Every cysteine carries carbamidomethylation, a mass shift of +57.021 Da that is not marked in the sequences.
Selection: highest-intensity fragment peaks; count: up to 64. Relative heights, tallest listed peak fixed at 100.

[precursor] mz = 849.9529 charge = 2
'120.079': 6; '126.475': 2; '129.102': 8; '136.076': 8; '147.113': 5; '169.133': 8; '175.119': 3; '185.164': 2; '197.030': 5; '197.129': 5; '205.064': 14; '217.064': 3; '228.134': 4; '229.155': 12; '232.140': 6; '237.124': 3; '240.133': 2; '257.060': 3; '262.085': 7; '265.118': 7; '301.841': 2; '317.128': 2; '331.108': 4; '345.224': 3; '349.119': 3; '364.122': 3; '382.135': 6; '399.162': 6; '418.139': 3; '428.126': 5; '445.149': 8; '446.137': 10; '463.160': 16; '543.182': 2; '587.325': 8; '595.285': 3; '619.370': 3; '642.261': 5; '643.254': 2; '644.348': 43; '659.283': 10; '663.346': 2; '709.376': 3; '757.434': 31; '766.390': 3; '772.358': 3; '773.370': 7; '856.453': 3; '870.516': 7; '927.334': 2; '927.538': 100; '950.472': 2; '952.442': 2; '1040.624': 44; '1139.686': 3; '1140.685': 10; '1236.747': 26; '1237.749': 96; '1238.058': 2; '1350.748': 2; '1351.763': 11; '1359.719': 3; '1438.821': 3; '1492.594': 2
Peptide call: M[Oxidation]GGSNPVIGLLGGGQLGR
ID confidence: 0.99
Competing matches: none
Explained intensity: 61%
Bonds covered: 14 of 17
Protein: Phosphoribosylaminoimidazole carboxylase (SMACR_02914, A0A8S9A0F3)
Residues the ladder does not order: M1-G2, G13-Q15
Ion assignments: 169.13 is int PV-CO, 175.12 is y1+, 197.13 is int PV, 205.06 is b2+, 228.13 is int LGG, 232.14 is y2+, 262.09 is b3+, 331.11 is b4-H2O+, 345.22 is y3+, 349.12 is b4+, 399.16 is b5-CH4SO+, 445.15 is b5-H2O+, 446.14 is b5-NH3+, 463.16 is b5+, 543.18 is b6-NH3+, 587.33 is y6+, 595.29 is b7-CH4SO+, 642.26 is b7-NH3+, 644.35 is y7+, 659.28 is b7+, 757.43 is y8+, 772.36 is b8+, 870.52 is y9+, 927.54 is y10+, 1040.62 is y11+, 1139.69 is y12+, 1236.75 is y13+

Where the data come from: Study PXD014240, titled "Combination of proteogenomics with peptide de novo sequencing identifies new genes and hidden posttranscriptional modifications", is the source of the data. The sample material stems from Sordaria macrospora. The sample: strain: R19027 (wild type); genotype: wild type; genome: PRJNA391581; material: mycelium; time: 7 days; medium: BMM liquid medium; method: trypsin digestion, pH 8. Proteins were cut into peptides with trypsin.